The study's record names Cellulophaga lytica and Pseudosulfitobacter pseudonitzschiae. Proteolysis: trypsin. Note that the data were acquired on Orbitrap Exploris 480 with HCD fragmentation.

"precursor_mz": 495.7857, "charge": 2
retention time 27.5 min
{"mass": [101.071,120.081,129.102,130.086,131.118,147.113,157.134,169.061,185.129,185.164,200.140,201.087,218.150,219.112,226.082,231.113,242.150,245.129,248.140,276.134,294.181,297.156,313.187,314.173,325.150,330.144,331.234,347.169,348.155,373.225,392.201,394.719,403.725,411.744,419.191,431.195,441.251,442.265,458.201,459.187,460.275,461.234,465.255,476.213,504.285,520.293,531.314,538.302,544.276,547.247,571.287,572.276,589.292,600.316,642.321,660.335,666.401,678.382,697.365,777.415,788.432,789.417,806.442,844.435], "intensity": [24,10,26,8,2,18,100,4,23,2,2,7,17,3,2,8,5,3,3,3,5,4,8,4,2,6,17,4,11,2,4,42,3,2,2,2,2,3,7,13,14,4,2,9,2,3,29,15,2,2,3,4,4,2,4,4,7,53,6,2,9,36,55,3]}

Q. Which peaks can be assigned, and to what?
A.
147.113  y1
218.150  y2
331.234  y3
460.275  y4
531.314  y5
678.382  y6
806.442  y7
403.725  y7^2
185.129  b2
313.187  b3
660.335  b6
129.102  y1-18
130.086  y1-17
200.140  y2-18
442.265  y4-18
788.432  y7-18
789.417  y7-17
394.719  y7-18^2
642.321  b6-18
157.134  a2
201.087  int AE
219.112  int FA
242.150  int IQ
248.140  int QF-28
276.134  int QF
314.173  int AEI
330.144  int FAE-18
347.169  int QFA
348.155  int FAE
476.213  int QFAE
101.071  Imm-Q
120.081  Imm-F

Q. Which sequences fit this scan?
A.
* AIQFAEIAK, 99%

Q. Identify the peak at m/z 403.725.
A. That peak, m/z 403.725, is y7^2: the last 7 residues (QFAEIAK), charge 2+.

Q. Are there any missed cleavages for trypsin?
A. Zero missed sites.

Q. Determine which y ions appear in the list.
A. y1, y2, y3, y4, y5, y6 and y7.